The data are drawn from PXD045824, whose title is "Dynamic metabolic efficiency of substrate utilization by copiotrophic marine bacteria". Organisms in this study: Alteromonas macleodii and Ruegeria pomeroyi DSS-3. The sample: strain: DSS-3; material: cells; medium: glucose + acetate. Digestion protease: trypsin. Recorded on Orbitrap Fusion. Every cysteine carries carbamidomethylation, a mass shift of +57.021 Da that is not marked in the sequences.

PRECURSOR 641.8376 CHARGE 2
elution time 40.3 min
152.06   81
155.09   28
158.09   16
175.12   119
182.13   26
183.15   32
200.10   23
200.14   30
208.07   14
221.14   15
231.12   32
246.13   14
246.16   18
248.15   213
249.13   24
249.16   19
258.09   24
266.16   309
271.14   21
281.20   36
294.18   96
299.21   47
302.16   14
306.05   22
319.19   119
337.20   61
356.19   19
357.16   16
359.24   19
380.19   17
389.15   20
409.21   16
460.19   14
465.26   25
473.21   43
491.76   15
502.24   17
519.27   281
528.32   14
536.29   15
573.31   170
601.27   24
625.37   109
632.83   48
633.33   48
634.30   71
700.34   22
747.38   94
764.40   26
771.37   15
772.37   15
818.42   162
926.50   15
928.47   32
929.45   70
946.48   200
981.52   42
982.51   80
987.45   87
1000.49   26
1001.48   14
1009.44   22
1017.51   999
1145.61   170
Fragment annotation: y1 +R (175.12) | y2 +A (246.16) | y3 +L (359.24) | y4 +C (519.27) | y5 +D (634.30) | y6 +L (747.38) | y7 +A (818.42) | y8 +Q (946.48) | y9 +A (1017.51) | y10 +K (1145.61) | y10(2+) (573.31) | b2 +HK (266.16) | b3 +A (337.20) | b4 +Q (465.26) | b5 +A (536.29) | b7 +LD (764.40) | y1-17 (158.09) | y4-17 (502.24) | y8-18 (928.47) | y8-17 (929.45) | y9-17 (1000.49) | b2-18 (248.15) | b2-17 (249.13) | b3-18 (319.19) | prec-18(2+) (632.83) | prec-17(2+) (633.33) | int. AQ (200.10) | int. KA (200.14) | int. AQA (271.14) | int. LDC (389.15) | int. ALDC (460.19)
Peptide matches:
- HKAQALDCLAR - very strong, 99%
PTMs: only the fixed ones; Chemical formula: C53H91N19O16S; Monoisotopic mass: 1281.6612 Da; Precursor mass error: -0.4 ppm; Intensity explained: 76%; Species: Ruegeria pomeroyi